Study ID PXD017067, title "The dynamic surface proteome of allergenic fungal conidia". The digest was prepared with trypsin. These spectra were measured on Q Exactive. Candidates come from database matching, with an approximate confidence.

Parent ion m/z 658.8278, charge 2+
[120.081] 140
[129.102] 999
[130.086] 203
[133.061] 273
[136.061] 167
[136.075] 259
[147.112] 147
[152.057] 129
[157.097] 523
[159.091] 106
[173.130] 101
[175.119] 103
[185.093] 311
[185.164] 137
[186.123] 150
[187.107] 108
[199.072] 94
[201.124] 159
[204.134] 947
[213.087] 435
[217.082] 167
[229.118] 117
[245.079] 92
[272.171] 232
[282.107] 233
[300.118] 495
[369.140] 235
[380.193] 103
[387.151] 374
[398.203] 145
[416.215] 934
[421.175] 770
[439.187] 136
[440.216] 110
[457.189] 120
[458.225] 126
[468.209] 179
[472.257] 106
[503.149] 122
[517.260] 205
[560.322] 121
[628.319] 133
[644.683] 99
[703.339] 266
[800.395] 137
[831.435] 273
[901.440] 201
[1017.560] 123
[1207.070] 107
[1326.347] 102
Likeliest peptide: SPDSVKWTPDGK
Certainty: very high
Modified residues: none; Molecular formula: C58H89N15O20; Error: +0.2 ppm; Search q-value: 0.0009; Source protein: Dipeptidyl-peptidase 5 (AFUA_2G09030, P0C959); Position in protein: 340-351; Measured neutral mass: 1315.641 Da
Annotation: y1 = 147.112, y2 = 204.134, y4 = 416.215, y5 = 517.260, y6 = 703.339, y7 = 831.435, b2 = 185.093, b3 = 300.118, b4 = 387.151, b7 = 800.395, b8 = 901.440, y1-H2O = 129.102, y1-NH3 = 130.086, y2-H2O = 186.123, y2-NH3 = 187.107, y4-H2O = 398.203, b3-H2O = 282.107, b4-H2O = 369.140, b5-H2O = 468.209, a2 = 157.097, int(PD) = 213.087, W immonium = 159.091